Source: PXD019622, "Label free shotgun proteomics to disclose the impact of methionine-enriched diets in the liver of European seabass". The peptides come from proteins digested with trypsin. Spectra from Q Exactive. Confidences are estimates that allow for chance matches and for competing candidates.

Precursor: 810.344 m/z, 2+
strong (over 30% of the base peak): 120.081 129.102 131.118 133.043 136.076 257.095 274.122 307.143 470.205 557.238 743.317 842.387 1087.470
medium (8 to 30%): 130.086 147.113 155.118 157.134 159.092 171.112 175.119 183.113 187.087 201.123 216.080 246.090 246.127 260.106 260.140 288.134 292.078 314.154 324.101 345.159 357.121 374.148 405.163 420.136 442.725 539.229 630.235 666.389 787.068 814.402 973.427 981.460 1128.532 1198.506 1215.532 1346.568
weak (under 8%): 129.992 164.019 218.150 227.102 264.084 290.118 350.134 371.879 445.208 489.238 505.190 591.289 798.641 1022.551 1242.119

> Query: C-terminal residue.
Lysine [K].

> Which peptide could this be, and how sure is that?
LC[Carbamidomethyl]MQNMVWSYC[Carbamidomethyl]K (99%)

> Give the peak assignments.
129.102 → y1-H2O
130.086 → y1-NH3
133.043 → C(cam) immonium
136.076 → Y immonium
147.113 → y1
159.092 → W immonium
246.090 → internal NM
246.127 → a2
260.106 → internal MQ
264.084 → internal C[Carbamidomethyl]M-CO
274.122 → b2
290.118 → y2-NH3
292.078 → internal C[Carbamidomethyl]M
307.143 → y2
324.101 → internal YC[Carbamidomethyl]
345.159 → internal NMV
374.148 → internal MQN
405.163 → b3
420.136 → internal C[Carbamidomethyl]MQ
470.205 → y3
505.190 → internal MQNM
539.229 → y4-H2O
557.238 → y4
630.235 → b5-NH3
743.317 → y5
842.387 → y6
973.427 → y7
1087.470 → y8
1198.506 → y9-NH3
1215.532 → y9
1346.568 → y10

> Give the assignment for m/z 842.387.
The ion y6 accounts for m/z 842.387: the last 6 residues (VWSYCK), charge 1+.

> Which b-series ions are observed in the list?
b2 and b3.

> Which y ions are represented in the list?
y1, y2, y3, y4, y5, y6, y7, y8, y9 and y10.